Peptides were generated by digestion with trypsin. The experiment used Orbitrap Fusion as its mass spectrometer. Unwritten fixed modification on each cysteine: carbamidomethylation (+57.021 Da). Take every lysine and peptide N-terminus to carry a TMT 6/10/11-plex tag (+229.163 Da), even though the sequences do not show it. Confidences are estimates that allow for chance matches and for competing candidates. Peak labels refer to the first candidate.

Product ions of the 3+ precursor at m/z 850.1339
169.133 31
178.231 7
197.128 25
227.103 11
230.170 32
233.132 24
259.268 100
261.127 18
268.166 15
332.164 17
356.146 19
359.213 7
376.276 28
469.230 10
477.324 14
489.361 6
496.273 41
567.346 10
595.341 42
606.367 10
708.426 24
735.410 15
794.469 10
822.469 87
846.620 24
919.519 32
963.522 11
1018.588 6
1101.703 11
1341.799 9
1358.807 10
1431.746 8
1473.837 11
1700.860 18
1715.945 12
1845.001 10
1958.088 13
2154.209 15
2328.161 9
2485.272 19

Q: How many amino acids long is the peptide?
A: A total of 18 residues.

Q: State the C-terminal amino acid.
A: That is lysine (K).

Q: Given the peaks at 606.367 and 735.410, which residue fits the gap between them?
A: Peak-to-peak difference 129.043; matches glutamate (E), residue mass 129.043.

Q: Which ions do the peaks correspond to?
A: 376.276: y1 +K, 477.324: y2 +T, 606.367: y3 +E, 735.410: y4 +E, 963.522: y6 +ID, 1431.746: y10, 359.213: b1 +E, 496.273: b2 +H, 595.341: b3 +V, 708.426: b4 +I, 822.469: b5 +N, 919.519: b6 +P, 1018.588: b7 +V, 567.346: a3, 794.469: a5, 169.133: PV-CO internal, 197.128: PV internal, 227.103: PE internal, 356.146: PEE internal, 469.230: PEEL internal, 230.170: tag ion

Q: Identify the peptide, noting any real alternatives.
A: EHVINPVVPEELIDEETK (very high)

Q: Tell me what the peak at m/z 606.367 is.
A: m/z 606.367 is labelled y3, which refers to the last 3 residues (ETK), charge 1+.

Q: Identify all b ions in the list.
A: b1, b2, b3, b4, b5, b6 and b7.

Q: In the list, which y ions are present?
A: y1, y2, y3, y4, y6 and y10.

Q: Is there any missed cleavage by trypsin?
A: No site was missed.